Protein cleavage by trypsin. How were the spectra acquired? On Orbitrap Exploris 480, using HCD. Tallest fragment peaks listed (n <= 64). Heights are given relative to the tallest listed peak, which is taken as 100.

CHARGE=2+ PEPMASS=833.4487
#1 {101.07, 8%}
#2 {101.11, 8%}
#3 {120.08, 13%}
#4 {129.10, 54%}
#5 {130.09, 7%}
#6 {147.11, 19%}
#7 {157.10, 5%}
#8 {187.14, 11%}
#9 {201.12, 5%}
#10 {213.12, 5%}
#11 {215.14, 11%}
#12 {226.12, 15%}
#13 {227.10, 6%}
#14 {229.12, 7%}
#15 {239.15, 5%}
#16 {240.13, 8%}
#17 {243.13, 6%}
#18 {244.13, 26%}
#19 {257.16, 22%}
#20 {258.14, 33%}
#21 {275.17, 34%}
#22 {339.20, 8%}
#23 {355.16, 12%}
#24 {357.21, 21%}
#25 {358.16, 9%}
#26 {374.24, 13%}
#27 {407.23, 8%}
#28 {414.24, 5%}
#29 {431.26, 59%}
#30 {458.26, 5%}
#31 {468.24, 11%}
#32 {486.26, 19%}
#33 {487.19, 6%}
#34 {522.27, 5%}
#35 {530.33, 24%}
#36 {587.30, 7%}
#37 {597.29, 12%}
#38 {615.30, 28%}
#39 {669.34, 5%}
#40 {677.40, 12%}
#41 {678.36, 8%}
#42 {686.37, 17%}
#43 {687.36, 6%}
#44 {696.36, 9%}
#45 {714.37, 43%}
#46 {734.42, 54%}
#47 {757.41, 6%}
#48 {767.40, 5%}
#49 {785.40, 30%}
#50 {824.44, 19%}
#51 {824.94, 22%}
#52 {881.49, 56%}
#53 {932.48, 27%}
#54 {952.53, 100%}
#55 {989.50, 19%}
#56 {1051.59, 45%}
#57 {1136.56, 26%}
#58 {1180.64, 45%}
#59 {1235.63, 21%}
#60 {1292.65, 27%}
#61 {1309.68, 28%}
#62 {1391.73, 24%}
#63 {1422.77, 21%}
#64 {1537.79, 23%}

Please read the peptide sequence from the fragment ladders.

Precursor m/z 833.4487, charge 2+, neutral mass 1664.883 Da.

Beginning at water plus a proton (19.018), read the y ions from the C-terminus:
y1 147.11: +128.09 = K
y2 275.17: +128.06 = Q
y3 374.24: +99.07 = V
y4 431.26: +57.02 = G
y5 530.33: +99.07 = V
y6 677.40: +147.07 = F
y7 734.42: +57.02 = G
y8 881.49: +147.07 = F
y9 952.53: +71.04 = A
y10 1051.59: +99.06 = V
y11 1180.64: +129.05 = E
y12 1309.68: +129.04 = E
y13 1422.77: +113.09 = L/I
y14 1537.79: +115.02 = D
How far from the last y ion to MH+? 128.10 = K

Reading the b ions from the N-terminus, with a proton (1.007) as the start:
b2 244.13: +243.12 = perhaps D + K, or R + S (order unknown)
b3 357.21: +113.08 = L/I
b4 486.26: +129.05 = E
b5 615.30: +129.04 = E
b6 714.37: +99.07 = V
b7 785.40: +71.03 = A
b8 932.48: +147.08 = F
b9 989.50: +57.02 = G
b10 1136.56: +147.06 = F
b11 1235.63: +99.07 = V
b12 1292.65: +57.02 = G
b13 1391.73: +99.08 = V
Mass difference, last b ion to MH+ minus H2O: 256.15 = perhaps K + Q (order unknown)

The peptide in the match is KDLEEVAFGFVGVQK, at 1664.877 Da by calculation. These steps cannot tell L from I.

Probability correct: 99%
Matched peaks:
* 952.53 = y9
* 431.26 = y4
* 881.49 = y8
* 734.42 = y7
* 129.10 = y1-H2O
* 1051.59 = y10
* 1180.64 = y11
* 714.37 = b6
* 275.17 = y2
* 258.14 = y2-NH3
* 785.40 = b7
* 615.30 = b5
* 1309.68 = y12
* 1292.65 = b12
* 932.48 = b8
* 1136.56 = b10
* 244.13 = b2
* 530.33 = y5
* 1391.73 = b13
* 1537.79 = y14
* 824.94 = precursor-NH3^2
* 257.16 = y2-H2O
* 357.21 = b3
* 1422.77 = y13
* 1235.63 = b11
* 147.11 = y1
* 486.26 = b4
* 824.44 = precursor-H2O^2
* 989.50 = b9
* 686.37 = a6
* 226.12 = b2-H2O
* 374.24 = y3
* 120.08 = imm F
* 677.40 = y6
* 597.29 = b5-H2O
* 468.24 = b4-H2O
* 215.14 = int. LE-CO
* 696.36 = b13^2
* 358.16 = int. DLE
* 101.11 = a1
* 339.20 = b3-H2O
* 101.07 = imm Q
* 130.09 = y1-NH3
* 587.30 = a5
* 229.12 = int. DL
* 243.13 = int. LE
* 227.10 = b2-NH3
* 687.36 = b13-H2O^2
* 757.41 = a7
* 157.10 = int. VG
* 767.40 = b7-H2O
* 414.24 = y4-NH3
* 201.12 = int. DL-CO
* 458.26 = a4